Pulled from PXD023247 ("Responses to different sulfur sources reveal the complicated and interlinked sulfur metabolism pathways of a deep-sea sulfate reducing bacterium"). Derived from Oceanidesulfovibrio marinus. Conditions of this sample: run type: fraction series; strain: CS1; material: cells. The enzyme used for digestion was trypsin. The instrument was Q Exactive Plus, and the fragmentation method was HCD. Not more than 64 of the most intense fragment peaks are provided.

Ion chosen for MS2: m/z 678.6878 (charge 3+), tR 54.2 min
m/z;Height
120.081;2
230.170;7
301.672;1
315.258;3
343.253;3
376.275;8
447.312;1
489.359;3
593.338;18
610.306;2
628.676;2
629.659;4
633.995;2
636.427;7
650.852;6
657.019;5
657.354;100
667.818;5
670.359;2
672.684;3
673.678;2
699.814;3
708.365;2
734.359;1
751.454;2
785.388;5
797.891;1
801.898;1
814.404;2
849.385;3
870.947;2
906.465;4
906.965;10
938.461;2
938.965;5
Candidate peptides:
- (tmt)-LM(ox)EDDVALEDFLK(tmt) with a sodium ion in place of a proton (+21.982 Da) (unlocalised) (fairly high, 90%)
Protein: OmpA-like domain-containing protein (DQK91_12675, A0A6P1ZG84)
Peak labels:
376.275,y1
489.359,y2
636.427,y3
751.454,y4
593.338,y8^2
650.852,y9^2
708.365,y10^2
343.253,b1
734.359,b4
849.385,b5
670.359,b4-CH4SO
785.388,b5-CH4SO
315.258,a1
657.354,prec-CH4SO^3
672.684,prec-H2O^3
120.081,immonium F
230.170,whole tag